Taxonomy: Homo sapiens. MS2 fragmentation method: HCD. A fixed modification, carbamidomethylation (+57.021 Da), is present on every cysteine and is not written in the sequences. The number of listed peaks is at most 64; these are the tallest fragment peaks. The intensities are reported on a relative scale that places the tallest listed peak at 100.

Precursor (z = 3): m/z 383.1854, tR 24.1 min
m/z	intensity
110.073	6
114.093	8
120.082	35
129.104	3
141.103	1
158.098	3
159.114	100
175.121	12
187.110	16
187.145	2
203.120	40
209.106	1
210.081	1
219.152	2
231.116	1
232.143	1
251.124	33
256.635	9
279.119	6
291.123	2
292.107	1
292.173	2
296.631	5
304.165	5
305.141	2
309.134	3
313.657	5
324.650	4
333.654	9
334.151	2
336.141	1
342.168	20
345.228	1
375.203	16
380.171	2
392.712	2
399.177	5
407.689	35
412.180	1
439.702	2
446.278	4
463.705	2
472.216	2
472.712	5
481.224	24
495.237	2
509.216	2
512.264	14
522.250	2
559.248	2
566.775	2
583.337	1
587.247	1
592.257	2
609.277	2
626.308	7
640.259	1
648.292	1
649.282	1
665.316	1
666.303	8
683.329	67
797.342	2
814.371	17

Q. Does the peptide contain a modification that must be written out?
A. No.

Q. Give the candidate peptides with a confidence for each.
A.
1. SVFMGNHAER: very strong

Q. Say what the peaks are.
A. 159.114 is a2, 683.329 is y6, 407.689 is y7++, 120.082 is imm(F), 251.124 is int(FM-CO), 481.224 is y8++, 342.168 is y6++, 814.371 is y7, 375.203 is y3, 187.110 is b2, 512.264 is y4, 175.121 is y1, 333.654 is y6-NH3++, 256.635 is y4++, 666.303 is y6-NH3, 626.308 is y5, 279.119 is int(FM), 110.073 is imm(H), 472.712 is y8-NH3++, 304.165 is y2, 399.177 is y7-NH3++, 313.657 is y5++, 309.134 is int(GNH), 797.342 is y7-NH3, 472.216 is y8-H2O++, 305.141 is y5-NH3++, 495.237 is y4-NH3, 522.250 is y9-NH3++, 609.277 is y5-NH3, 380.171 is int(GNHA), 336.141 is int(FMG), 209.106 is int(HA), 665.316 is y6-H2O

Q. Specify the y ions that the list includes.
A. y1, y2, y3, y4, y5, y6, y7 and y8.

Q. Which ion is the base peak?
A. Assignment for m/z 159.114: a2, i.e. the first 2 residues (SV), charge 1+, minus CO.

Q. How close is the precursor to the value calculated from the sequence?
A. Against the calculated m/z of 383.1820, the error is +9.0 ppm.

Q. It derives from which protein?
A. Protein-glutamine gamma-glutamyltransferase E (TGM3, Q08188), residues 143 to 152.